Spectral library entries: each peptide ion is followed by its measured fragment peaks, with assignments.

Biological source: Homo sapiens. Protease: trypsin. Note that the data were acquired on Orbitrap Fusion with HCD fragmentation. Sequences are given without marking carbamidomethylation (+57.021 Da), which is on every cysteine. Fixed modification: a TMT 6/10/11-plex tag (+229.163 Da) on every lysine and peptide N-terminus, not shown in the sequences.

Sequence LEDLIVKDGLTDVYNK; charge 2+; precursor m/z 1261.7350
1138.631 1.00 y8
230.170 0.93 intact tag
1384.844 0.87 b8
587.324 0.87 b3
1253.232 0.65 precursor-NH3++
752.451 0.64 y4
813.492 0.52 b5
1610.901 0.48 y10
700.408 0.45 b4
912.559 0.37 b6
969.081 0.35
376.275 0.34 y1
490.319 0.33 y2
1771.022 0.31 b12
653.383 0.31 y3
1252.734 0.29 precursor-H2O++
1709.981 0.29 y11
1609.880 0.29
173.456 0.28
968.597 0.27
1269.817 0.25 b7
140.248 0.21
886.019 0.21 b12++
140.193 0.19
805.958 0.17 y10++
1254.652 0.16
867.476 0.16 y5
472.297 0.15 b2
692.928 0.14 b8++
343.254 0.13 b1
805.444 0.13
140.304 0.13
1936.144 0.12 y13
1026.100 0.12 y14++
855.996 0.11 y11++ M+1
1074.603 0.11 b15++ M+1
1554.952 0.11 b10
1823.083 0.11 y12
1183.168 0.11
935.549 0.10 b13++
785.497 0.10 a5
473.294 0.09 y2-NH3
912.034 0.09 y12++
855.492 0.09 y11++
1870.082 0.08 b13
1017.086 0.08 b14++
1090.607 0.08 y15++
1176.169 0.08
315.259 0.08 a1
1239.235 0.08
1230.725 0.07
1441.867 0.07 b9
914.478 0.07
798.529 0.07
140.200 0.07
1174.668 0.06
140.255 0.06
1074.099 0.06 b15++
1083.619 0.06
1081.613 0.06 y7
1241.821 0.06 a7
958.544 0.06
330.270 0.05
1089.564 0.05
Chance of being right: 0.99

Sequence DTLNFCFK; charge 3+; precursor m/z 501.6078
523.344 1.00 y2
673.372 0.89 b4
120.081 0.70 imm(F)
376.275 0.60 y1
559.329 0.40 b3
446.245 0.39 b2
683.375 0.37 y3
820.441 0.21 b5
133.043 0.16 imm(C(cam))
230.170 0.15 intact tag
173.457 0.15
792.445 0.11 a5
645.378 0.11 a4
165.102 0.08
830.445 0.07 y4
531.333 0.07 a3
280.111 0.06 int. FC-CO
345.197 0.05 b1
576.355 0.05
266.170 0.05
342.191 0.05 y3++
245.092 0.04
522.342 0.04
889.461 0.04
672.372 0.04
223.134 0.04
308.106 0.04 int. FC
217.097 0.04
515.302 0.03
262.119 0.03 int. NF
418.250 0.03 a2
248.180 0.03
375.271 0.03
505.316 0.03
136.076 0.03
541.319 0.03 b3-H2O
116.016 0.03
234.124 0.02 int. NF-CO
980.469 0.02 b6
666.346 0.02 y3-NH3
262.176 0.02 y2++
663.390 0.02
428.233 0.02 b2-H2O
263.084 0.02
935.455 0.02
963.446 0.02 b6-NH3
410.724 0.02
699.423 0.02
872.434 0.02
473.329 0.02
952.473 0.02 a6
628.348 0.02
386.260 0.02
558.328 0.02
343.254 0.02
280.167 0.02
620.396 0.02
333.186 0.01
359.249 0.01 y1-NH3
314.113 0.01
110.071 0.01
330.270 0.01
247.128 0.01
291.080 0.01
Chance of being right: 0.99